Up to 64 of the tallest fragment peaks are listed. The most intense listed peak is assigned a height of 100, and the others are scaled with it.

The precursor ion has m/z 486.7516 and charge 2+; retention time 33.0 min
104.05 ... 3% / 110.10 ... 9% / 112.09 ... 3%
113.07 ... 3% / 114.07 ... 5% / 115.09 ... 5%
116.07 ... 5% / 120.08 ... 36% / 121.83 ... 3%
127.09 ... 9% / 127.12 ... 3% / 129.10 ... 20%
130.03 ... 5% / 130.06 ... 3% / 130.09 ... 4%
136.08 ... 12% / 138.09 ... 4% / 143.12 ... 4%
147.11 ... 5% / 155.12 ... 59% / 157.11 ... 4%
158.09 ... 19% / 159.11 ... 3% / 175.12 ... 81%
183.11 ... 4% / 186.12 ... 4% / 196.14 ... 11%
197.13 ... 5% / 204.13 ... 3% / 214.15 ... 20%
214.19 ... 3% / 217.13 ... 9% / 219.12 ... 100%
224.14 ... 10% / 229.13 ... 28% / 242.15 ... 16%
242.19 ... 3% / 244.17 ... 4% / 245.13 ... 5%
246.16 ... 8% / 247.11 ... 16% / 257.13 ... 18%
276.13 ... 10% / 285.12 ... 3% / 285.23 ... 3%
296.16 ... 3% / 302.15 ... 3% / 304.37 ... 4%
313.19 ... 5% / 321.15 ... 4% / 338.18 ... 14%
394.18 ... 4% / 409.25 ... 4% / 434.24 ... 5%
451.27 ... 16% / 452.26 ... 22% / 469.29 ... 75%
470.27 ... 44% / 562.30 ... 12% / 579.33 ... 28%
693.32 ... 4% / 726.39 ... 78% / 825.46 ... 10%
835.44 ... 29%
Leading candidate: M[Oxidation]VFQLYR
Chance of being right: 99%
Formula: C45H69N11O11S; Calculated monoisotopic mass: 971.4899 Da; Matched intensity: 52%; Bonds covered: 6 of 6; Protein: Cysteine protease (PCOR1329_LOCUS38150, A0ABN9TEK6); Location: 255-261; Observed mass: 971.489 Da; Residues the ladder does not order: none
Peaks accounted for: a2 (219.12); y1 (175.12); y5 (726.39); Imm-F (120.08); y4 (579.33); int(QL-CO) (214.15); y1-NH3 (158.09); b2 (247.11); y3 (451.27); int(QL) (242.15); y2 (338.18); y4-NH3 (562.30); Imm-Y (136.08); y6 (825.46); int(FQ) (276.13); y3-NH3 (434.24); b3 (394.18); y2-NH3 (321.15); y1-H2O (157.11); b2-CH4SO (183.11); Imm-R-NH3 (112.09); Imm-M (104.05)

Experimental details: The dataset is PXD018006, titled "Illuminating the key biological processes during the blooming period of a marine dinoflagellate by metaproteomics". The sample was obtained from Prorocentrum donghaiense. Metaproteomic comparison of field-collected cells of the bloom-forming marine dinoflagellate Prorocentrum donghaiense at non-bloom, mid-bloom and late-bloom stages, asking how high biomass growth is sustained under low CO2 and inorganic nutrients. The deposited runs appear to be high-pH fractions of peptide samples. Recorded for this sample: material: cells (field phytoplankton); setting: coastal sea, dinoflagellate bloom area; extract: tryptic peptides, high-pH reversed-phase fraction. Proteolysis: trypsin. Fragmentation: HCD; instrument: Q Exactive HF.